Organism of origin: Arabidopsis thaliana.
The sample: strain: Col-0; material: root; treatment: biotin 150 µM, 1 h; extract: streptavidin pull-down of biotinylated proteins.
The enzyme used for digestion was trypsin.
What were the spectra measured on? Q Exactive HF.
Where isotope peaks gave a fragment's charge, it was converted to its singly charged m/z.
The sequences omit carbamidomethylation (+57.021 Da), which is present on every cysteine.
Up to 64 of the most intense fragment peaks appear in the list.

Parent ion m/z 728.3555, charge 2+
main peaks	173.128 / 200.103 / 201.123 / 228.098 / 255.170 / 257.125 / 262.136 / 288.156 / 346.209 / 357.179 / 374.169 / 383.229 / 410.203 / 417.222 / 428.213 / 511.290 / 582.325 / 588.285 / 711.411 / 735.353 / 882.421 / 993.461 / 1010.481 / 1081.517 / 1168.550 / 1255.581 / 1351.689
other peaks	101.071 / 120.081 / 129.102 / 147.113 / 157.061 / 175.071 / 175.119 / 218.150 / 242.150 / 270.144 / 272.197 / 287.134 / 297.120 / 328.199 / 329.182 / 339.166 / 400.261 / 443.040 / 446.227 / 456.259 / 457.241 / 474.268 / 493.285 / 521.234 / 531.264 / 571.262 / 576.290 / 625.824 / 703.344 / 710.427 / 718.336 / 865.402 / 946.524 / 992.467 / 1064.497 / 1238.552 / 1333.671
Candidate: SISSAQFFGNQNR - confident, 99%
Precursor mass error: +4.3 ppm
Share of listed intensity explained: 66%
Cleavages seen: 10 of 12
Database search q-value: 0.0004
Order taken from the database: S1-I2, Q11-N12
Fragment ions:
101.071 Q immonium
120.081 F immonium
157.061 internal SS-18
173.128 a2
175.071 internal SS
175.119 y1
200.103 internal AQ
201.123 b2
270.144 b3-18
287.134 internal SAQ
288.156 b3
357.179 b4-18
374.169 internal SSAQ
417.222 y3
428.213 b5-18
446.227 b5
531.264 y4
571.262 y5-17
588.285 y5
703.344 b7-18
735.353 y6
865.402 y7-17
882.421 y7
993.461 y8-17
1010.481 y8
1064.497 y9-17
1081.517 y9
1168.550 y10
1238.552 y11-17
1255.581 y11